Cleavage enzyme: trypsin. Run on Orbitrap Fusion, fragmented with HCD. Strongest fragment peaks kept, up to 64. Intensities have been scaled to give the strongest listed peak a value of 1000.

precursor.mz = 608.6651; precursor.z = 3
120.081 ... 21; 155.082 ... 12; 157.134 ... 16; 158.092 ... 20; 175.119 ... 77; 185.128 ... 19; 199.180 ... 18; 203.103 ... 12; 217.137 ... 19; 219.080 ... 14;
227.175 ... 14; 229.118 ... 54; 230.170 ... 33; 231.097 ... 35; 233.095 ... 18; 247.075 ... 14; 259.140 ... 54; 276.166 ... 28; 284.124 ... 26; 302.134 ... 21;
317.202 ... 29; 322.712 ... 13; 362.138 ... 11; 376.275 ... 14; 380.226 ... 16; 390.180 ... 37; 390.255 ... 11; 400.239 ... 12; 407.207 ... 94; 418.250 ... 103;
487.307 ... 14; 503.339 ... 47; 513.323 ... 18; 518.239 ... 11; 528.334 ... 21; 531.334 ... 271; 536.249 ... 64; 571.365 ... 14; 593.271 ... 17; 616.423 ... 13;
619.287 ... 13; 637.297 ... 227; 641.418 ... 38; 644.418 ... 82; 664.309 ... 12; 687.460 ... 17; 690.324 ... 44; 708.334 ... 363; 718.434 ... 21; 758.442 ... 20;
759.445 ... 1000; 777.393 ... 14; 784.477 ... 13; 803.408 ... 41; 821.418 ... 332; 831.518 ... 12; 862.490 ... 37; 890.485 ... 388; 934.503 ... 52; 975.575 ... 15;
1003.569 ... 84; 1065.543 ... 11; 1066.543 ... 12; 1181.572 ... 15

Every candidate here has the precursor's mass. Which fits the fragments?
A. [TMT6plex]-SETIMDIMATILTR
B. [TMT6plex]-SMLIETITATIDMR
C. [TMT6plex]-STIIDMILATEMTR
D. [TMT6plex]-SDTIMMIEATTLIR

The peptide is [TMT6plex]-STIIDMILATEMTR (C). b and y ions matched in the spectrum: 3 for A, 2 for B, 16 for C and 3 for D.

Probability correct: 0.99
Peak identities: y1 = 175.119 | y2 = 276.166 | y3 = 407.207 | y4 = 536.249 | y5 = 637.297 | y6 = 708.334 | y7 = 821.418 | y8 = 934.503 | y9 = 1065.543 | b1 = 317.202 | b2 = 418.250 | b3 = 531.334 | b4 = 644.418 | b5 = 759.445 | b6 = 890.485 | b7 = 1003.569 | y1-NH3 = 158.092 | y2-NH3 = 259.140 | y3-NH3 = 390.180 | y4-H2O = 518.239 | y5-H2O = 619.287 | y6-H2O = 690.324 | y7-H2O = 803.408 | b2-H2O = 400.239 | b3-H2O = 513.323 | a2 = 390.255 | a3 = 503.339 | a4 = 616.423 | a6 = 862.490 | a7 = 975.575 | int(LA-CO) = 157.134 | int(LA) = 185.128 | int(II-CO) = 199.180 | int(TE-CO) = 203.103 | int(DM-CO) = 219.080 | int(II) = 227.175 | int(ID) = 229.118 | int(TE) = 231.097 | int(MT) = 233.095 | int(DM) = 247.075 | int(ATE-H2O) = 284.124 | int(ATE) = 302.134 | int(TEM) = 362.138 | whole tag = 230.170 | y9 isotope = 1066.543